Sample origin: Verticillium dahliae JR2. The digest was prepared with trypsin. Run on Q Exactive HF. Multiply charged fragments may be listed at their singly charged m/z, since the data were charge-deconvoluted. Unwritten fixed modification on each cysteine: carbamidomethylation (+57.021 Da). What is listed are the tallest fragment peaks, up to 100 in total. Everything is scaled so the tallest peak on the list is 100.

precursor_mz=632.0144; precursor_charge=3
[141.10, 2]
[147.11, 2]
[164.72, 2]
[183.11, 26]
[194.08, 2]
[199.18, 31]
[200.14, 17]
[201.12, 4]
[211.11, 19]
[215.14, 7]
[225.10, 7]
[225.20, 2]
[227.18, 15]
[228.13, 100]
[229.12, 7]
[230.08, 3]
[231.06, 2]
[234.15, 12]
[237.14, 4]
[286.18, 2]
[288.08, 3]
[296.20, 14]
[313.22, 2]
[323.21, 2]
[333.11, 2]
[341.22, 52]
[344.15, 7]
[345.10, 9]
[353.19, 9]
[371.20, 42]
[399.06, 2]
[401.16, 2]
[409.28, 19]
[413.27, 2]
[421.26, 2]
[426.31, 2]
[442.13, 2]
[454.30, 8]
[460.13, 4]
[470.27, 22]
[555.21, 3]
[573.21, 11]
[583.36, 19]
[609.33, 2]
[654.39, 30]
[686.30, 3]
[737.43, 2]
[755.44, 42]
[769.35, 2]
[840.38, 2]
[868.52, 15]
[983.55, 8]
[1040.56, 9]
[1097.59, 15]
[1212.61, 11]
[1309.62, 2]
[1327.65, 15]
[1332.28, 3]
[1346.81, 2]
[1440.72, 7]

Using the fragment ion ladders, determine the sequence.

Converting the precursor at m/z 632.0144 (3+) to neutral mass gives 1893.021 Da.

y ions in order from the C-terminus, measured from water plus a proton (19.018):
y1 147.11: +128.09 = K
y2 234.15: +87.04 = S
y3 371.20: +137.05 = H
y4 470.27: +99.07 = V
y5 583.36: +113.09 = L/I
y6 654.39: +71.03 = A
y7 755.44: +101.05 = T
y8 868.52: +113.08 = L/I
y9 983.55: +115.03 = D
y 1097.59: +114.04 = a mass that would fit N, or G + G
y 1212.61: +115.02 = D
y 1327.65: +115.04 = D
y 1440.72: +113.07 = L/I
From the last y ion up to MH+: 453.31 = residues left unassigned

Starting from a proton (1.007), the b series reads from the N-terminus:
b2 228.13: +227.12 = a gap consistent with A + R, or L/I + N, or Q + V
b3 341.22: +113.09 = L/I
b4 454.30: +113.08 = L/I

The steps fix [gap 227.12]LLLDD[gap 114.04]DLTALVHSK, where a mass stands for residues that they leave open. Each L may be isoleucine.

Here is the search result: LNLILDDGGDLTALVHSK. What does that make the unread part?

LN accounts for the 227.12 gap (calc. 227.127).
GG accounts for the 114.04 gap (calc. 114.043).
Whole peptide: calculated 1893.021 Da, measured 1893.021.

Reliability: 99%
Peaks accounted for:
m/z 147.11: y1
m/z 199.18: int(LI-CO)
m/z 200.14: a2
m/z 201.12: int(LD-CO)
m/z 211.11: b2-NH3
m/z 215.14: int(LT)
m/z 225.10: int(HS)
m/z 227.18: int(LI)
m/z 228.13: b2
m/z 229.12: int(LD)
m/z 230.08: int(DGG)
m/z 231.06: int(DD)
m/z 234.15: y2
m/z 237.14: int(VH)
m/z 288.08: int(DDG)
m/z 313.22: a3
m/z 323.21: b3-H2O
m/z 341.22: b3
m/z 344.15: int(LDD)
m/z 345.10: int(DDGG)
m/z 353.19: y3-H2O
m/z 371.20: y3
m/z 426.31: a4
m/z 454.30: b4
m/z 470.27: y4
m/z 583.36: y5
m/z 654.39: y6
m/z 737.43: y7-H2O
m/z 755.44: y7
m/z 868.52: y8
m/z 983.55: y9
m/z 1097.59: y11
m/z 1212.61: y12
m/z 1327.65: y13
m/z 1440.72: y14